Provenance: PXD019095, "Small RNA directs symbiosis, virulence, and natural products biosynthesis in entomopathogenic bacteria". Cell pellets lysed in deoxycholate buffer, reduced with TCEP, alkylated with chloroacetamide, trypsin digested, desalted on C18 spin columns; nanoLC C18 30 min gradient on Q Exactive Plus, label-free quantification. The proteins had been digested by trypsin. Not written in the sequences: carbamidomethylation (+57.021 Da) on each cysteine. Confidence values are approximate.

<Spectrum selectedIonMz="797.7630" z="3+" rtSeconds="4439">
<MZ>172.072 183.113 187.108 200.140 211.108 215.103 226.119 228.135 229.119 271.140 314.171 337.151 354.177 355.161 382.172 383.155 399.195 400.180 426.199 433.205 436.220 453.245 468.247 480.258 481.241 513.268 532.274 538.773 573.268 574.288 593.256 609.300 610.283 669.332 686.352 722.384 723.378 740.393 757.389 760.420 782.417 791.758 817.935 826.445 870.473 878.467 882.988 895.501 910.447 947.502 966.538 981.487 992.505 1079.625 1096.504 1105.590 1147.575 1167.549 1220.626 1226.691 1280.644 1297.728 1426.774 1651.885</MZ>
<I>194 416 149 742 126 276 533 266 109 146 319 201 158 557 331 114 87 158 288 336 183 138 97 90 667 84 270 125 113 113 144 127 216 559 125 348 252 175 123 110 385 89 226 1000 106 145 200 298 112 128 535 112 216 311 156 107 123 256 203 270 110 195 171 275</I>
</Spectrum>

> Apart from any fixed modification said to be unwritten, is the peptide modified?
No reportable modification.

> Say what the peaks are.
172.07 -> internal-GN; 200.14 -> a_2; 211.11 -> b_2-NH3; 226.12 -> internal-PQ; 228.14 -> b_2; 229.12 -> internal-VE; 271.14 -> internal-VGN; 337.15 -> internal-PQE-H2O; 355.16 -> internal-PQE; 382.17 -> b_4-NH3; 399.20 -> b_4; 400.18 -> internal-GNVE; 426.20 -> internal-PQEA; 433.21 -> y_4; 468.25 -> internal-ELPQ; 480.26 -> b_5-H2O; 481.24 -> b_5-NH3; 532.27 -> y_5; 573.27 -> internal-PQEAF; 609.30 -> b_6-H2O; 610.28 -> b_6-NH3; 669.33 -> y_6; 686.35 -> internal-PQEAFL; 722.38 -> b_7-H2O; 723.38 -> b_7-H2O iso1; 740.39 -> b_7; 782.42 -> y_7; 791.76 -> parent-H2O 3+; 817.94 -> y_15-NH3 2+; 826.45 -> y_15 2+; 878.47 -> y_8-NH3; 882.99 -> y_16 2+; 895.50 -> y_8; 947.50 -> y_17 2+; 966.54 -> y_9; 1079.63 -> y_10; 1147.58 -> b_11-H2O; 1226.69 -> y_11; 1297.73 -> y_12; 1426.77 -> y_13; 1651.89 -> y_15

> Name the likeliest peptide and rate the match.
1. QVGNVELPQEAFLAILHVGKDN (99%)